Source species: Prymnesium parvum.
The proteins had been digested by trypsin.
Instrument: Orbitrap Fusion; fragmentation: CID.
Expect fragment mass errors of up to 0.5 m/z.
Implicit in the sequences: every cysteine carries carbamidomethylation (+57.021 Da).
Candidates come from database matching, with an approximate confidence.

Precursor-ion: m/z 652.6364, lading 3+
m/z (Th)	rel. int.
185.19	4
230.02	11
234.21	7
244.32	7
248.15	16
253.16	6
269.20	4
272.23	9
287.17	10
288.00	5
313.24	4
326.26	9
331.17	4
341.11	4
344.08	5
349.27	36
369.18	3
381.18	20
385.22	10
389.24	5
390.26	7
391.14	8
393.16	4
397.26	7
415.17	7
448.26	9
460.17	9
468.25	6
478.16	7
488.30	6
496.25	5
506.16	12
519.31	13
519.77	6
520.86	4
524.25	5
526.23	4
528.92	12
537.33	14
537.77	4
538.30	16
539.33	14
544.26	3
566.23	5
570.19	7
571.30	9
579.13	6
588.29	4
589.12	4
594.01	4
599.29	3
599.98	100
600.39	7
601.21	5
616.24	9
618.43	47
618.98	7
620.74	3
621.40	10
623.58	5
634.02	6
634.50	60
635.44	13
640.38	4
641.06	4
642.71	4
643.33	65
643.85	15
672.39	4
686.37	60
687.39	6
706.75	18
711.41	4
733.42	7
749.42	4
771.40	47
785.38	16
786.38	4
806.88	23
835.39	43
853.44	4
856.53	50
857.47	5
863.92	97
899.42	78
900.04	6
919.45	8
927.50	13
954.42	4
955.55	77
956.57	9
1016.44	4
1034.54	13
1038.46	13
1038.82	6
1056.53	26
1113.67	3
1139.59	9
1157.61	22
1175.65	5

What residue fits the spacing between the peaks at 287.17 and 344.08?
The gap is 56.91, which matches glycine (G), residue mass 57.02.

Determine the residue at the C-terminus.
It is lysine (K).

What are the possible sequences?
SAAGGAEQSTAATGAADSAHPK
Assignment confidence: 99%
Runners-up: none

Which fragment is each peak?
b3 = 230.02 | b4-H2O = 269.20 | b4 = 287.17 | b5-H2O = 326.26 | b5 = 344.08 | y3 = 381.18 | b6-H2O = 397.26 | b6 = 415.17 | b7-H2O = 526.23 | y17^3 = 538.30 | b7 = 544.26 | y13^2 = 599.29 | b15^2 = 616.24 | b8 = 672.39 | y15^2 = 706.75 | y16^2 = 771.40 | y17^2 = 806.88 | y18^2 = 835.39 | y9 = 853.44 | y19^2 = 863.92 | y20^2 = 899.42 | y10 = 954.42

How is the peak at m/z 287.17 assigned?
m/z 287.17 is assigned as b4, that is, the first 4 residues (SAAG), charge 1+.